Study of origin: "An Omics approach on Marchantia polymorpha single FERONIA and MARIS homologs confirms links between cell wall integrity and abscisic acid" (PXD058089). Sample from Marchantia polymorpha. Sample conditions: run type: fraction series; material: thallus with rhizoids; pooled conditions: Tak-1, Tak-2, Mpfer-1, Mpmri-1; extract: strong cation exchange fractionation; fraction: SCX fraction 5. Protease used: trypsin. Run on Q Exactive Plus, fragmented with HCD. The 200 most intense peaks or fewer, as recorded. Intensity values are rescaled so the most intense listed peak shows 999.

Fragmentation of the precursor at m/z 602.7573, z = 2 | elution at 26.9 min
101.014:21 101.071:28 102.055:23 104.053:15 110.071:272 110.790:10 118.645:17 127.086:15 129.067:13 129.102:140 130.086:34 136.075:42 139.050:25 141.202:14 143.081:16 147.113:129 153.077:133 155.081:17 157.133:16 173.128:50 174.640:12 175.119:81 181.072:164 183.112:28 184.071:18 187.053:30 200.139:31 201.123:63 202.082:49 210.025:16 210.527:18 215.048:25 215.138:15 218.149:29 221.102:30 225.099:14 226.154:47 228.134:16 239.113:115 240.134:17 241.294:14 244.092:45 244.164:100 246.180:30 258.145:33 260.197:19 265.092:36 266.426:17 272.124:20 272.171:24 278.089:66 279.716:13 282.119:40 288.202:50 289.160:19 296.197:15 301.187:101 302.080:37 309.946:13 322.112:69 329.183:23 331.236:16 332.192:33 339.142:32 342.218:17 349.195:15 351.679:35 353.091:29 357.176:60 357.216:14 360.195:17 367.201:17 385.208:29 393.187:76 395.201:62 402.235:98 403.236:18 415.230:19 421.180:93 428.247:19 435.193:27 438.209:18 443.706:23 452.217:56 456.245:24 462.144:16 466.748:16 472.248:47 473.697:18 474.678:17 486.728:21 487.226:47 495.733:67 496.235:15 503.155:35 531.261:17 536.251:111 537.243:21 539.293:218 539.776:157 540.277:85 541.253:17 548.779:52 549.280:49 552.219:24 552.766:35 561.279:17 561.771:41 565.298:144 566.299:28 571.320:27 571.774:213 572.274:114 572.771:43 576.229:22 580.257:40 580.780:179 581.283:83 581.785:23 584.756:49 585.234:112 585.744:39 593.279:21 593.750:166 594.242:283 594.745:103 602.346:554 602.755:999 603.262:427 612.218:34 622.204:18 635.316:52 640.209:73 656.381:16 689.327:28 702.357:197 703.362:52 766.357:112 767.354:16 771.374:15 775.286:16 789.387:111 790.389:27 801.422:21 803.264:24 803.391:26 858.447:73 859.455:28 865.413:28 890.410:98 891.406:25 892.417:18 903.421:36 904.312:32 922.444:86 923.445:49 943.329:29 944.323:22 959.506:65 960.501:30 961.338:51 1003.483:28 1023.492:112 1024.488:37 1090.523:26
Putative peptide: C[Pyro-carbamidomethyl]ASNSHYTGPK [75%]
Peak assignments: 110.071 [immonium H], 129.102 [y1-H2O], 130.086 [y1-NH3], 136.075 [immonium Y], 147.113 [y1], 187.053 [a2], 215.048 [b2], 226.154 [y2-H2O], 244.164 [y2], 301.187 [y3], 302.080 [b3], 339.142 [int(NSH)], 351.679 [y6++], 385.208 [y4-NH3], 395.201 [y7++], 402.235 [y4], 403.236 [y4 M+1], 443.706 [y8-NH3++], 452.217 [y8++], 486.728 [y9-H2O++], 487.226 [y9-NH3++], 495.733 [y9++], 496.235 [y9++ M+1], 503.155 [b5], 531.261 [y10++], 565.298 [y5], 566.299 [y5 M+1], 593.750 [precursor-H2O++], 594.242 [precursor-NH3++], 594.745 [precursor-NH3++ M+1], 602.755 [precursor++], 612.218 [a6], 622.204 [b6-H2O], 640.209 [b6], 702.357 [y6], 703.362 [y6 M+1], 771.374 [y7-H2O], 789.387 [y7], 790.389 [y7 M+1], 803.264 [b7], 903.421 [y8], 904.312 [b8], 943.329 [b9-H2O], 961.338 [b9]